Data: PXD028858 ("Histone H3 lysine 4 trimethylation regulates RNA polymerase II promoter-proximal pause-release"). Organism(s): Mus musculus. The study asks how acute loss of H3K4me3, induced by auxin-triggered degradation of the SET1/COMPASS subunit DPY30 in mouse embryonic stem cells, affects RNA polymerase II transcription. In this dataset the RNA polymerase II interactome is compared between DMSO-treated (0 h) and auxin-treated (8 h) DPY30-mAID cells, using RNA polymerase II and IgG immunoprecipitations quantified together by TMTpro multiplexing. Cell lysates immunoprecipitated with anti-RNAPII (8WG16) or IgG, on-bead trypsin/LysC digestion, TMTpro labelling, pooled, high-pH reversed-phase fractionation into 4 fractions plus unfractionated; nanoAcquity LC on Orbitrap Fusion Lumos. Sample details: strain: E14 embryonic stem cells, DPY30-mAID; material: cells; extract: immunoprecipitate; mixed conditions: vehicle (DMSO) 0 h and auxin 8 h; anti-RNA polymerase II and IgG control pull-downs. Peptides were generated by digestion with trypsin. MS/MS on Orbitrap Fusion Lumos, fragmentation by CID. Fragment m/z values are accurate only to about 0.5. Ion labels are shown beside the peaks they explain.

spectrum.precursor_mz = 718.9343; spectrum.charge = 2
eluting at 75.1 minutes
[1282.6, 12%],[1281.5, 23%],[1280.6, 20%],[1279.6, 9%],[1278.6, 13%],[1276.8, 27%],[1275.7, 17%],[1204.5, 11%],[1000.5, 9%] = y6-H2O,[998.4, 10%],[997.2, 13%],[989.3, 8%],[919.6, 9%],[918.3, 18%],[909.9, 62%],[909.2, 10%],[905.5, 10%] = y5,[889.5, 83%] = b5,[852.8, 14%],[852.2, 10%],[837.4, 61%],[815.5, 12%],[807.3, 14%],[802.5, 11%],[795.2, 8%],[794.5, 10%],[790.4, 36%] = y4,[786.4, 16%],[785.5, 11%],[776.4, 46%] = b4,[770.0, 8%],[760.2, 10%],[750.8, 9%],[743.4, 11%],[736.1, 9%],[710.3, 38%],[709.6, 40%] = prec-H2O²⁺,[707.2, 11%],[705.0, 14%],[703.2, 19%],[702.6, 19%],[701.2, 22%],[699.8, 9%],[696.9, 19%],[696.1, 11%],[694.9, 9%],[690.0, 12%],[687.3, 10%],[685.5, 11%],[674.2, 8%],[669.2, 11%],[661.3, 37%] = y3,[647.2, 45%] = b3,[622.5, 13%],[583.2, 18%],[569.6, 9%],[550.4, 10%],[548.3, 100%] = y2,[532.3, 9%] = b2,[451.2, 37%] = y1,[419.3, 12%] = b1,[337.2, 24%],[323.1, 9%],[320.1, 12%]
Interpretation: [+304.2071]-NLDELPK[+304.2071]
P(correct): 0.99
Chemical formula: C52[13C]14H111N11[15N]4O19
Theoretical neutral mass: 1435.8532 Da
Error: +0.6 ppm
Bond coverage: 6 of 6
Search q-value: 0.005
Termini: one end was not made by the enzyme
Residues whose order the peaks leave open: none